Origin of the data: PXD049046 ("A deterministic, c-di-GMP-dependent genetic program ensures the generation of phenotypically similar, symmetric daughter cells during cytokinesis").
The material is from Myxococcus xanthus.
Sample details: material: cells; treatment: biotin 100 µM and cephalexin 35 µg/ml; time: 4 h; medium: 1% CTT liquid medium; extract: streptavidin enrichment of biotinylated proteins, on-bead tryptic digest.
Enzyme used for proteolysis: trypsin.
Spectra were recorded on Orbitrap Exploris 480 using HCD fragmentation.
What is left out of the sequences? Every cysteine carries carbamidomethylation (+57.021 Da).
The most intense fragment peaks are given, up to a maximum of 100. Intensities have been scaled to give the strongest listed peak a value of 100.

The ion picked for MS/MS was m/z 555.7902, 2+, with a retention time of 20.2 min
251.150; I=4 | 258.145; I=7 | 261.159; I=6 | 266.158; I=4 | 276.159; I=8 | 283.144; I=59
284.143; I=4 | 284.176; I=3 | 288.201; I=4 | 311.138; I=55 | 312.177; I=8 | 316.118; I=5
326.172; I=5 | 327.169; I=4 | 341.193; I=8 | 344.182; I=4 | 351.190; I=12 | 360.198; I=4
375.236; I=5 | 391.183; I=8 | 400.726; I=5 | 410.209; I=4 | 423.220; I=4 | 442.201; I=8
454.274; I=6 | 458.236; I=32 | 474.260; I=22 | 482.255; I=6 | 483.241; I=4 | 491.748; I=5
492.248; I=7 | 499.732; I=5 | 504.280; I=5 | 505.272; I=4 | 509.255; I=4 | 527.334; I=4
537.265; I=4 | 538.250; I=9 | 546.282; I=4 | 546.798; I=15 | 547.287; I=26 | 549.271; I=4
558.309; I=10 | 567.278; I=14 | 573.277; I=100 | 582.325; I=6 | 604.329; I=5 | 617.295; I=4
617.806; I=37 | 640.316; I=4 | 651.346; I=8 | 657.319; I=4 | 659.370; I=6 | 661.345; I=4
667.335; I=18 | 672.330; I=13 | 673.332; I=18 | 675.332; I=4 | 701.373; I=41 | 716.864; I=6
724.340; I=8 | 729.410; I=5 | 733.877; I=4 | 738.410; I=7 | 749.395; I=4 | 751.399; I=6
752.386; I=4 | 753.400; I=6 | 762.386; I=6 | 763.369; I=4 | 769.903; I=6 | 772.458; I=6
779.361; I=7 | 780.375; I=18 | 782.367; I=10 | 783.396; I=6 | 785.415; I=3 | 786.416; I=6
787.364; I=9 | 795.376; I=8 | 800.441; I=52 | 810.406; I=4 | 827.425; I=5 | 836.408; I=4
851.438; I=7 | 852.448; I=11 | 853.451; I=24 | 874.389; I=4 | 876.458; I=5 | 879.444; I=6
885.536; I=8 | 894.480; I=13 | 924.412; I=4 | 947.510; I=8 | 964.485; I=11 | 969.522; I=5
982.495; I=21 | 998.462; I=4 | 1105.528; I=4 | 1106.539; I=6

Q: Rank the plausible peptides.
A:
- YFVKPWDR [probable, 95%]

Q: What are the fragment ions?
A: a2 283.144 | b2 311.138 | y5 2+ 351.190 | int. FVK 375.236 | y6 2+ 400.726 | b3 410.209 | y7 2+ 474.260 | y4 573.277 | y5 701.373 | y6 800.441 | y7 947.510
Probable co-eluting peptide: TEKDTFGPIDVPADR [z=3] - y4 458.236 | y6 672.330 | b7 779.361 | y7 785.415